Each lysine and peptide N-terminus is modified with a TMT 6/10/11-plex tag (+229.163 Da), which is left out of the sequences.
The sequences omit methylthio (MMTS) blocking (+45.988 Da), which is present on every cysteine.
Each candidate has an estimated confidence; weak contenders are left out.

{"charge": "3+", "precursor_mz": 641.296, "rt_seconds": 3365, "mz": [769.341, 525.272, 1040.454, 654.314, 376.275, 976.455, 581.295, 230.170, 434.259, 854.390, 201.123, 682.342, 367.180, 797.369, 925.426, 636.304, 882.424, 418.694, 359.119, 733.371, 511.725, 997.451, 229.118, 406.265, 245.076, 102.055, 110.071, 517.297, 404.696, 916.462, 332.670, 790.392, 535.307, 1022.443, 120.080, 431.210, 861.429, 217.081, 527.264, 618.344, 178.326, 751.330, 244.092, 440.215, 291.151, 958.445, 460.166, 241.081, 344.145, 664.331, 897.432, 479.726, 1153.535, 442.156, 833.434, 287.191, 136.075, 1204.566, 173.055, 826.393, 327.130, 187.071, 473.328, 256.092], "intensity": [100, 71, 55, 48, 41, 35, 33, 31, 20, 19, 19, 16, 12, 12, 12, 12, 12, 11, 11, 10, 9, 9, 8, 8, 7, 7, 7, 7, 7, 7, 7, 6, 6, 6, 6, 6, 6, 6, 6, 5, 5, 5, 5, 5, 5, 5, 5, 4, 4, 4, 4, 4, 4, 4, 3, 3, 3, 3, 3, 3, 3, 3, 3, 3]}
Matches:
- GFM(+15.99)TN(+0.98)GADIDECK (confidence 0.99)
Mods: oxidation on M3 and deamidation on N5
Chemical formula: C74[13C]8H130N16[15N]2O28S3
Calculated monoisotopic mass: 1920.8673 Da
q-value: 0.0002
Taxon: Mus musculus
Measured neutral mass: 1920.866 Da
Order taken from the database: none
Peaks accounted for: 102.06 = immonium E; 120.08 = immonium F; 173.06 = int. N(+0.98)G; 187.07 = int. AD; 201.12 = int. DI-CO; 217.08 = int. TN(+0.98); 229.12 = int. DI; 230.17 = intact tag; 244.09 = int. N(+0.98)GA; 245.08 = int. DE; 287.19 = b1; 344.15 = int. DID; 359.12 = int. N(+0.98)GAD; 376.28 = y1; 406.27 = a2; 434.26 = b2; 517.30 = b3-CH4SO; 525.27 = y2; 581.30 = b3; 618.34 = b4-CH4SO; 636.30 = y3-H2O; 654.31 = y3; 664.33 = b4-H2O; 682.34 = b4; 733.37 = b5-CH4SO; 751.33 = y4-H2O; 769.34 = y4; 790.39 = b6-CH4SO; 797.37 = b5; 826.39 = a6; 854.39 = b6; 861.43 = b7-CH4SO; 882.42 = y5; 897.43 = a7; 925.43 = b7; 976.46 = b8-CH4SO; 997.45 = y6; 1022.44 = b8-H2O; 1040.45 = b8; 1153.54 = b9; 1204.57 = b10-CH4SO

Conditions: The specimen is from Mus musculus. Recorded for this sample: strain: C57BL/6J; material: quadriceps muscle; extract: TiO2 phosphopeptide enrichment (acetyl-lysine flow-through); sex: female; mixed groups: young, aged, aged + Corylin, pooled reference. Digestion was done with trypsin. Acquisition was done on Orbitrap Fusion Lumos.